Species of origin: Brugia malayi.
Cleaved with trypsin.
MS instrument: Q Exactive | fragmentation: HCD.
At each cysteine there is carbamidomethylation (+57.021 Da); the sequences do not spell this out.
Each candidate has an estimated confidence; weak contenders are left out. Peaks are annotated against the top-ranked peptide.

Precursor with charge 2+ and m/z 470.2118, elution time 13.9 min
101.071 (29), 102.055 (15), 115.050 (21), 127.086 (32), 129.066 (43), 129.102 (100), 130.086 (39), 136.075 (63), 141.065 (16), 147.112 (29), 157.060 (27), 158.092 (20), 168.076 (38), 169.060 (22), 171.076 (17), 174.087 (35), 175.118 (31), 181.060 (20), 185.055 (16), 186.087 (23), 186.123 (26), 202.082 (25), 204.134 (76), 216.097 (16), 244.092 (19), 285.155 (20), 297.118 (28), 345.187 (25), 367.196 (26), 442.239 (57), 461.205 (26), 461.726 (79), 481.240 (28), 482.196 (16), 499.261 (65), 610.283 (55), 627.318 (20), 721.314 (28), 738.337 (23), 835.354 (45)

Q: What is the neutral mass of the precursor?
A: (m/z − 1.00728) × 2 = 938.409 Da.

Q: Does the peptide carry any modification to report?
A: No.

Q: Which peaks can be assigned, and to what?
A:
- 147.11: y1
- 204.13: y2
- 367.20: y3
- 481.24: y4
- 610.28: y5
- 738.34: y6
- 202.08: b2
- 129.10: y1-H2O
- 130.09: y1-NH3
- 186.12: y2-H2O
- 721.31: y6-NH3
- 185.06: b2-NH3
- 174.09: a2
- 461.21: parent-H2O(2+)
- 101.07: imm Q
- 102.06: imm E
- 136.08: imm Y

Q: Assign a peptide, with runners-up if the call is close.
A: NSQENYGK (very strong)

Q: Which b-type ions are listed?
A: b2.

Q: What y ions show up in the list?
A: y1, y2, y3, y4, y5 and y6.